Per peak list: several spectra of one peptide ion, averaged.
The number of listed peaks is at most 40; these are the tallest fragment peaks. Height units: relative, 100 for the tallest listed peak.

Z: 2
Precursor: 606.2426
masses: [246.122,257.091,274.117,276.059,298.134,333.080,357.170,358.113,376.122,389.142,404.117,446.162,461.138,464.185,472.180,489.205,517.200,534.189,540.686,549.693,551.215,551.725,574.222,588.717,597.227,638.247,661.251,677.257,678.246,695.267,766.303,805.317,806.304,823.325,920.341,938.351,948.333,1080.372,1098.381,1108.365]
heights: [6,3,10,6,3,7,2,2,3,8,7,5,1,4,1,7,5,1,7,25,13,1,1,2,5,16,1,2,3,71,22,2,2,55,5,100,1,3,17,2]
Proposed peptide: LC[Carbamidomethyl]DGAGSSC[Carbamidomethyl]ER (confident)
Elemental formula: C44H74N16O20S2
Intensity explained: 95%
Fragment matches: [(246.12, "a2"), (274.12, "b2"), (276.06, "int C[Carbamidomethyl]D"), (333.08, "int C[Carbamidomethyl]DG"), (389.14, "b3"), (404.12, "int C[Carbamidomethyl]DGA"), (446.16, "b4"), (464.19, "y3"), (489.21, "a5"), (517.20, "b5"), (534.19, "y4-17"), (540.69, "y10-18(2+)"), (549.69, "y10(2+)"), (551.22, "y4"), (574.22, "b6"), (597.23, "prec-18(2+)"), (638.25, "y5"), (661.25, "b7"), (677.26, "y6-18"), (678.25, "y6-17"), (695.27, "y6"), (766.30, "y7"), (805.32, "y8-18"), (806.30, "y8-17"), (823.33, "y8"), (920.34, "y9-18"), (938.35, "y9"), (1080.37, "y10-18"), (1098.38, "y10")]

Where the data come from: The sample was taken from Zea mays. Fragmentation type: CID.